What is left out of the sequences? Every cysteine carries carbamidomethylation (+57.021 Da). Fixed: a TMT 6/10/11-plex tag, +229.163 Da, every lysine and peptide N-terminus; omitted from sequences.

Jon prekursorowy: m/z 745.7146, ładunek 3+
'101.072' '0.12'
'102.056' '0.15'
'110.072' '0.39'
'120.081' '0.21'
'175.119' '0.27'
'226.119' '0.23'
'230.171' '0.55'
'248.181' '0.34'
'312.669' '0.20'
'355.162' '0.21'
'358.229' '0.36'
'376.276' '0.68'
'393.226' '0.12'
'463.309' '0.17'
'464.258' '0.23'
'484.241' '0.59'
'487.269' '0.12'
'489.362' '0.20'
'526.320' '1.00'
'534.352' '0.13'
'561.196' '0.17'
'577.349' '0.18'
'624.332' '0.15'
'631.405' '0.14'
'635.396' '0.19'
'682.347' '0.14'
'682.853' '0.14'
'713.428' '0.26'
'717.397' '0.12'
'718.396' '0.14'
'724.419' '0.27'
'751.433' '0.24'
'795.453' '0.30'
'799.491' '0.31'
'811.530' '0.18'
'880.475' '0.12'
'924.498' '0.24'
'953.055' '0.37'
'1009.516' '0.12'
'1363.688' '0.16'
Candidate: QPAPQEESSQEAFIAFAR - 0.99
Molecular formula: C96[13C]4H152N25[15N]O32; Calculated mass: 2234.1171 Da; Bond coverage: 12 of 17; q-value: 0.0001; From protein: Elongation factor-like GTPase 1 (Efl1, A6JCK4); Location: 493-510; Taxon: Rattus norvegicus; Observed mass: 2234.122 Da; Order not shown by the fragments: P2-A3, P4-Q5, S8-Q10, F16-A17
Labelled peaks:
'101.072' '0.12' imm(Q)
'102.056' '0.15' imm(E)
'110.072' '0.39' unknown
'120.081' '0.21' imm(F)
'175.119' '0.27' y1
'226.119' '0.23' unknown
'230.171' '0.55' cleaved tag
'248.181' '0.34' unknown
'312.669' '0.20' unknown
'355.162' '0.21' internal PQE
'358.229' '0.36' b1
'376.276' '0.68' unknown
'393.226' '0.12' y3
'463.309' '0.17' unknown
'464.258' '0.23' y4
'484.241' '0.59' unknown
'487.269' '0.12' unknown
'489.362' '0.20' unknown
'526.320' '1.00' b3
'534.352' '0.13' unknown
'561.196' '0.17' unknown
'577.349' '0.18' y5
'624.332' '0.15' unknown
'631.405' '0.14' unknown
'635.396' '0.19' unknown
'682.347' '0.14' unknown
'682.853' '0.14' unknown
'713.428' '0.26' unknown
'717.397' '0.12' unknown
'718.396' '0.14' unknown
'724.419' '0.27' y6
'751.433' '0.24' b5
'795.453' '0.30' y7
'799.491' '0.31' unknown
'811.530' '0.18' unknown
'880.475' '0.12' b6
'924.498' '0.24' y8
'953.055' '0.37' unknown
'1009.516' '0.12' b7
'1363.688' '0.16' unknown

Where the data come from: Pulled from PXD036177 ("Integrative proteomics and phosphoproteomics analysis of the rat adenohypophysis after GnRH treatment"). The sample analysed here came from Rattus norvegicus. Recorded for this sample: material: adenohypophysis; multiplexed conditions: negative control and GnRH (gonadorelin) treated. Proteolysis: trypsin. The measurements used Q Exactive HF as the mass spectrometer and HCD for fragmentation.